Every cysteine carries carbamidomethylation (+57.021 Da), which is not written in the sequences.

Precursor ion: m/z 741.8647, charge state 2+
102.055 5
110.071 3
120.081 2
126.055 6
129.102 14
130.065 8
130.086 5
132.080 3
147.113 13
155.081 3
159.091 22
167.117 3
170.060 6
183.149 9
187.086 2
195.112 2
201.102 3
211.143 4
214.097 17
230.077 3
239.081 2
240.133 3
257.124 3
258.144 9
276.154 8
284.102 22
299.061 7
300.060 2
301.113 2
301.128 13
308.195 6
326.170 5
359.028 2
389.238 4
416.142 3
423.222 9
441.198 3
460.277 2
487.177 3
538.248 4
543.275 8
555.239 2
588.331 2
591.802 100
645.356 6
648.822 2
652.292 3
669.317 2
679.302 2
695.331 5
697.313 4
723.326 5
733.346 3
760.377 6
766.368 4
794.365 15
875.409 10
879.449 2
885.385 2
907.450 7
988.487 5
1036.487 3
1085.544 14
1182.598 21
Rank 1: WNPPLDDGGAAIEK (99%)
Modifications: none
Formula: C66H99N17O22
From protein: non-specific serine/threonine protein kinase (bma-unc-22, A0A0K0JSP5)
Taxon: Brugia malayi
Precursor neutral mass: 1481.715 Da
Annotation: 591.802 -> y12^2, 284.102 -> b2-NH3, 159.091 -> immonium W, 1182.598 -> y12, 1085.544 -> y11, 129.102 -> y1-H2O, 301.128 -> b2, 147.113 -> y1, 875.409 -> y9, 258.144 -> y2-H2O, 183.149 -> internal PL-CO, 423.222 -> internal PPLD, 276.154 -> y2, 543.275 -> y11^2, 645.356 -> y7, 760.377 -> y8, 308.195 -> internal PPL, 988.487 -> y10, 130.086 -> y1-NH3, 326.170 -> internal PLD, 102.055 -> immonium E, 538.248 -> internal PPLDD, 211.143 -> internal PL, 389.238 -> y3, 733.346 -> prec-NH3^2, 230.077 -> internal DGG, 441.198 -> internal PLDD, 257.124 -> internal GGAA, 167.117 -> internal PP-CO, 301.113 -> internal DGGA, 648.822 -> y13^2, 555.239 -> internal PLDDGG, 460.277 -> y4, 195.112 -> internal PP, 588.331 -> y6

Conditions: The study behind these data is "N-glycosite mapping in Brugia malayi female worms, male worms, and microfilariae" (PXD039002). The specimen is from Brugia malayi. Sample conditions: material: whole worms; time: adult male; treatment: PNGase F deglycosylation in 18O water; extract: total tryptic peptides (no enrichment). The digestion used trypsin. Acquisition was done on Q Exactive.